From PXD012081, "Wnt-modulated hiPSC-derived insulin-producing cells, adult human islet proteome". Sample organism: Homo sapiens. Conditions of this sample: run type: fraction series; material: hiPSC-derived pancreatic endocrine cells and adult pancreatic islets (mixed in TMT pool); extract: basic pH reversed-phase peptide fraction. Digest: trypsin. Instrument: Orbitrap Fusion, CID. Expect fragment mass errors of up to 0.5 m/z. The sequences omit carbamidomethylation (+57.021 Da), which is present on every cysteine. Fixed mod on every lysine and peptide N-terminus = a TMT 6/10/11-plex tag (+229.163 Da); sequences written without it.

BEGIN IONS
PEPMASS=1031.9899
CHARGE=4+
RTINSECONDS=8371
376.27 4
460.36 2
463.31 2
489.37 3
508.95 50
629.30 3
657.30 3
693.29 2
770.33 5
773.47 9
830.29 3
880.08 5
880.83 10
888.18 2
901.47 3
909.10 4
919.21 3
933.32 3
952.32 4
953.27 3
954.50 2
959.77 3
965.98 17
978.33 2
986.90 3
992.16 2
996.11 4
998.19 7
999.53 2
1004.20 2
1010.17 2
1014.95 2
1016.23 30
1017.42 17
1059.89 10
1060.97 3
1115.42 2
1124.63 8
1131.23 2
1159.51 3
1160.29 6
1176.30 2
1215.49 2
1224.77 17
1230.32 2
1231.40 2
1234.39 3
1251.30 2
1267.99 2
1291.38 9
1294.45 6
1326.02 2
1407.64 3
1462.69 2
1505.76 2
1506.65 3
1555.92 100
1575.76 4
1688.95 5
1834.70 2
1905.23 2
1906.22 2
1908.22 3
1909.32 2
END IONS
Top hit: AVSDWIDEQEKGSSEQAESDNMDVPPEDDSK
Reliability: confident, 99%
Mods: only the fixed ones
Monoisotopic mass: 4123.9260 Da
Explained intensity: 38%
Bond coverage: 14 of 30
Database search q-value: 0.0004
Source protein: Interleukin enhancer-binding factor 3 (ILF3, Q12906)
Residues: 44-74
Protein's organism: Homo sapiens
Measured neutral mass: 4123.930 Da
Order taken from the database: A1-I6, D7-K11, E15-Q16, D20-D23, V24-P25, P26-E27
What each peak is:
y1+	376.27
y2+	463.31
y7++ or b7++	508.95
y4+	693.29
b5-H2O+	770.33
b11++	880.83
b6+	901.47
b12++	909.10
y6+	919.21
b13++	952.32
b14++	996.11
y7+ or b7+	1016.23
y8+	1115.42
b16++	1124.63
b17++	1160.29
b18-H2O++	1215.49
b18++	1224.77
b19++	1267.99
b23++	1505.76